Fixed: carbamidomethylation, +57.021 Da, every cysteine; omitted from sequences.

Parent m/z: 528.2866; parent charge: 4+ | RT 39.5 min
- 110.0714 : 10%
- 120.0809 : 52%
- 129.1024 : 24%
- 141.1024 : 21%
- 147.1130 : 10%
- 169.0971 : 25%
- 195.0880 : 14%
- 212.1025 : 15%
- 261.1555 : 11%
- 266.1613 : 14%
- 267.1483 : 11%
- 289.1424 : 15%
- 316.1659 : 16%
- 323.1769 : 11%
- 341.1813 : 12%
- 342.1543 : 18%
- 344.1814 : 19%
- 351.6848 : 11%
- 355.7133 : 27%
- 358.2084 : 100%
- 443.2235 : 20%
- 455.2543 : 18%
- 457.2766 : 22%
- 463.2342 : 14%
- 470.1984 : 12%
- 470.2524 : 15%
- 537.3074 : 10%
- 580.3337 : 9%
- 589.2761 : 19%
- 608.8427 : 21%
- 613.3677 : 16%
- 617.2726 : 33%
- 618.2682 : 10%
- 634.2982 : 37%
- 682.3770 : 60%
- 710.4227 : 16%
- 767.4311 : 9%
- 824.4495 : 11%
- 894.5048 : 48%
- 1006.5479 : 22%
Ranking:
- PAFFNGIFGHKPSPGVVPNK, 99%
Modifications: none
Molecular formula: C101H148N26O24
Matched intensity: 81%
Bond coverage: 15 of 19
Neutral mass: 2109.117 Da
Order taken from the database: P1-A2, H10-K11, P12-S13, G15-V16
Peak assignments:
110.0714 → imm H
120.0809 → imm F
129.1024 → y1-H2O
141.1024 → a2
147.1130 → y1
169.0971 → b2
195.0880 → int GH
212.1025 → int PN
261.1555 → y2
266.1613 → int HK
316.1659 → b3
341.1813 → y3-NH3
342.1543 → int FGH
355.7133 → y7^2
358.2084 → y3
455.2543 → y13^3
457.2766 → y4
463.2342 → b4
470.2524 → int FGHK
580.3337 → y11^2
608.8427 → y12^2
613.3677 → y6
617.2726 → b6-NH3
634.2982 → b6
682.3770 → y13^2
710.4227 → y7
767.4311 → y15^2
824.4495 → y16^2
894.5048 → y9

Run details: Recorded for this sample: run type: standard. Ion dissociation was performed by HCD. These are synthetic peptides, not a digest.